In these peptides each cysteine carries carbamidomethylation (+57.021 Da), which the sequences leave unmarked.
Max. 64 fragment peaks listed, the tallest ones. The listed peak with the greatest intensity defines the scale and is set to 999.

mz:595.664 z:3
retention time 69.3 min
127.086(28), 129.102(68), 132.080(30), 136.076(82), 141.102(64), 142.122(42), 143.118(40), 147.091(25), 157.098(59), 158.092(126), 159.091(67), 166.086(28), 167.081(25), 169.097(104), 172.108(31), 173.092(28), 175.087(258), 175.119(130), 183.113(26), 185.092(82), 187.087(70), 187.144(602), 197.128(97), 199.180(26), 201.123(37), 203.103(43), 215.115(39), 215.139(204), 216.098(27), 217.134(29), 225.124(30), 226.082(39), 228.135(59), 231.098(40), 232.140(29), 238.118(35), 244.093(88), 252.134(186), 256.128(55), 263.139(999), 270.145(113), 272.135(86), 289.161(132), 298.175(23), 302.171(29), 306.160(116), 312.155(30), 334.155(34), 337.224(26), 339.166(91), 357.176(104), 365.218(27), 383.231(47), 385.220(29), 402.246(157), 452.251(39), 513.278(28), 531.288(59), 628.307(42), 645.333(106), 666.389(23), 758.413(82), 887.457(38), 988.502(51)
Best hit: TLSPATLLTELNEIGGR
Est. probability: 99%
Not ruled out: none
Mods: none
Calculated monoisotopic mass: 1783.9680 Da
Matched intensity: 50%
Bonds covered: 11 of 16
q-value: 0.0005
Observed mass: 1783.970 Da
Peak labels: 187.144 [a2], 215.139 [b2], 252.134 [int(PAT-H2O)], 402.246 [y4], 289.161 [y3], 175.119 [y1], 158.092 [y1-NH3], 270.145 [int(PAT)], 645.333 [y6], 357.176 [int(ELN)], 197.128 [b2-H2O], 339.166 [int(ELN-H2O)], 272.135 [y3-NH3], 758.413 [y7], 228.135 [int(IGG)], 531.288 [y5], 256.128 [int(SPA)], 988.502 [y9], 383.231 [int(PATL)], 628.307 [y6-NH3], 215.115 [y2-NH3], 452.251 [b5-H2O], 887.457 [y8], 238.118 [int(SPA-H2O)], 232.140 [y2], 302.171 [b3], 385.220 [y4-NH3], 513.278 [y5-H2O], 298.175 [int(LSP)]

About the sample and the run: Protease used: trypsin. Ion dissociation was performed by HCD.